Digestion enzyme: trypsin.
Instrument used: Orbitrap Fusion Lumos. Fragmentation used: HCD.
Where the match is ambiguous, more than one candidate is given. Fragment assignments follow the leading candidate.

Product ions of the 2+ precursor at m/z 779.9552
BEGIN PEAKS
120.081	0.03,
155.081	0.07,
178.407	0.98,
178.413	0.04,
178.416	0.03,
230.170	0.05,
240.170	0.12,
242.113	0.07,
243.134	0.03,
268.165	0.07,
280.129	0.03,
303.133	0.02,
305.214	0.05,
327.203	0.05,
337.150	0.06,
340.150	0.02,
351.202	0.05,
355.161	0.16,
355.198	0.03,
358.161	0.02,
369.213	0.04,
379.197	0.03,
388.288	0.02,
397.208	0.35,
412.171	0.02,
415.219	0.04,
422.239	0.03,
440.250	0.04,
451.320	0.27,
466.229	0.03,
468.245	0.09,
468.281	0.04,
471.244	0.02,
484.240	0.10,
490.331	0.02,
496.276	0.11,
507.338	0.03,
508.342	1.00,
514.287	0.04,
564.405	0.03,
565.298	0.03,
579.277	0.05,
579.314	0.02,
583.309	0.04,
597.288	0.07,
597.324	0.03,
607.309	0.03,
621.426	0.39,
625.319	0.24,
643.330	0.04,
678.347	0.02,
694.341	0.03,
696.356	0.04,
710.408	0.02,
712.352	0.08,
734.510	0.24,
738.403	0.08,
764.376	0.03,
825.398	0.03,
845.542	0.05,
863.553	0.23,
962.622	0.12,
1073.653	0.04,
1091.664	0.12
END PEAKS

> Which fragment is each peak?
451.320 is y1 +K[+304.2071], 508.342 is y2 +G, 621.426 is y3 +L, 734.510 is y4 +L, 863.553 is y5 +E, 962.622 is y6 +V, 1091.664 is y7 +E, 355.161 is b4, 468.245 is b5 +I, 597.288 is b6 +E, 696.356 is b7 +V, 825.398 is b8 +E, 490.331 is y2-H2O, 845.542 is y5-H2O, 1073.653 is y7-H2O, 280.129 is b3-H2O, 337.150 is b4-H2O, 579.277 is b6-H2O, 678.347 is b7-H2O, 440.250 is a5, 155.081 is internal-PG, 242.113 is internal-SPG, 243.134 is internal-IE, 268.165 is internal-PGI, 340.150 is internal-EVE-H2O, 355.198 is internal-SPGI, 358.161 is internal-EVE, 397.208 is internal-PGIE, 471.244 is internal-IEVE, 496.276 is internal-PGIEV, 625.319 is internal-PGIEVE, 305.214 is tag ion

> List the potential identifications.
[+42.0106]-ASPGIEVELLGK[+304.2071]
Conf.: 99%